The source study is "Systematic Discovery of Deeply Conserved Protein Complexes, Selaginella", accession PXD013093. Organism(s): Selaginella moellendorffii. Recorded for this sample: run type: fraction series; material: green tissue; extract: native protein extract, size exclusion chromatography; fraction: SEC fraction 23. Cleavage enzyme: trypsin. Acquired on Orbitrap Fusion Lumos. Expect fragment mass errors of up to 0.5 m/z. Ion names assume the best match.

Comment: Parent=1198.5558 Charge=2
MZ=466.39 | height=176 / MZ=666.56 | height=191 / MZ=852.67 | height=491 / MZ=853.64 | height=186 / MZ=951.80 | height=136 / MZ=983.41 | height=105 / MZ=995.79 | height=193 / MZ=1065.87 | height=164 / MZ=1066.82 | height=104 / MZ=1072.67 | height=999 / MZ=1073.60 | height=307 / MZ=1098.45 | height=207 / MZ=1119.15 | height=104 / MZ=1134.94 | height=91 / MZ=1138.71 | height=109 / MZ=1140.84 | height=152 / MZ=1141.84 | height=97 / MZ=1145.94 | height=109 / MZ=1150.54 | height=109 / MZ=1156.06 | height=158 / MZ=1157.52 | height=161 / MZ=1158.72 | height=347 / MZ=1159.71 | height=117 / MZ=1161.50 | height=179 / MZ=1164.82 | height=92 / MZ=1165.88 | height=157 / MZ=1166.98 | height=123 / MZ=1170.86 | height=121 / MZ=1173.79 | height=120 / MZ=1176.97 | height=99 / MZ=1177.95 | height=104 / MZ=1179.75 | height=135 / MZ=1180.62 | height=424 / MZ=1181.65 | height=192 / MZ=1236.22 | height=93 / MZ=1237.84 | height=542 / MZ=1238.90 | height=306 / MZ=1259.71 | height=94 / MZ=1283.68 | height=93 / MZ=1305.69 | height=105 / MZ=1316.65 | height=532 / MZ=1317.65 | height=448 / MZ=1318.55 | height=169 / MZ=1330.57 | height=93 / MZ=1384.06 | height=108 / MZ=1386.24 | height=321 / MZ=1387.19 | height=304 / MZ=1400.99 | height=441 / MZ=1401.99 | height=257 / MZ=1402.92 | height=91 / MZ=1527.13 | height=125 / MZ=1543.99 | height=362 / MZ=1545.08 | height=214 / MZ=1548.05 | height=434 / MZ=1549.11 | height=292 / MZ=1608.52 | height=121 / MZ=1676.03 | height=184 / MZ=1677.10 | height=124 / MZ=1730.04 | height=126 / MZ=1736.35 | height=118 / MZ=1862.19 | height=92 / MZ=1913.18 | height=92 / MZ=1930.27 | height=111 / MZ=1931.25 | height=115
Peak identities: 466.39 is y4 | 666.56 is y6 +TV | 852.67 is y8 +GE | 951.80 is y9 +V | 1065.87 is y10 +N | 1180.62 is y11 +D | 1237.84 is y12 +G | 1400.99 is y13 +Y | 1548.05 is y14 +F | 1676.03 is y15 +Q | 1862.19 is y16 +W | 995.79 is b8 | 1158.72 is b9 +Y | 1543.99 is b13 | 1730.04 is b15 +GE | 1930.27 is b17 +TV | 1140.84 is b9-H2O | 1913.18 is b17-NH3 | 853.64 is y8 iso1 | 1066.82 is y10 iso1 | 1159.71 is b9 iso1 | 1181.65 is y11 iso1 | 1238.90 is y12 iso1 | 1401.99 is y13 iso1 | 1545.08 is b13 iso1 | 1549.11 is y14 iso1 | 1677.10 is y15 iso1 | 1931.25 is b17 iso1
Proposed sequence: AFDLSWQFYGDNVGETVSFGR via the M+1 peak
Assignment confidence: 0.90
Mods: none
Molecular formula: C110H151N27O34
Backbone bonds with an ion: 11 of 20
Measured neutral mass: 2395.097 Da (M+1 peak)